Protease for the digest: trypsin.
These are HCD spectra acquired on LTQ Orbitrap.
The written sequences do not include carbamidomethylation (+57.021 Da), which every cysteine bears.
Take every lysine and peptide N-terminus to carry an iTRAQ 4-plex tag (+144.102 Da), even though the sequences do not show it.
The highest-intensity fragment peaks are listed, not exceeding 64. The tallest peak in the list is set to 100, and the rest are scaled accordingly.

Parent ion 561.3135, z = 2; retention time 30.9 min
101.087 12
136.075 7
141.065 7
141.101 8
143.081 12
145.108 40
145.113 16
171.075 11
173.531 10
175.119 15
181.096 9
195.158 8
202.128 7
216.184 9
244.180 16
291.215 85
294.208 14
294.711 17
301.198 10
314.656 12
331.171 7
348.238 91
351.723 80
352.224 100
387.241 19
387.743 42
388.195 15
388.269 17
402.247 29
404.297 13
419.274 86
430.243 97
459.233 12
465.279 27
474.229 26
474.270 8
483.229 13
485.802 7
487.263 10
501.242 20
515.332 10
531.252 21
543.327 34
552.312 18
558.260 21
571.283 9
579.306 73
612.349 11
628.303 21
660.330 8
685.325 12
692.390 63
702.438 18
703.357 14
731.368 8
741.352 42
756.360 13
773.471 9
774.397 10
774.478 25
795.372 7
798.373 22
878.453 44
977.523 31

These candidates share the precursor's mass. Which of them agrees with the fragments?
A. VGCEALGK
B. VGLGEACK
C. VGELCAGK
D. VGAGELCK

Answer: C, VGELCAGK. The b and y ion matches total 6 for A, 4 for B, 12 for C and 4 for D.

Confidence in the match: almost certain
Explained peaks: 216.184 a1; 244.180 b1; 291.215 y1; 301.198 b2; 348.238 y2; 402.247 a3; 419.274 y3; 430.243 b3; 515.332 a4; 543.327 b4; 552.312 precursor-H2O(2+); 579.306 y4; 692.390 y5; 703.357 b5; 774.397 b6; 878.453 y7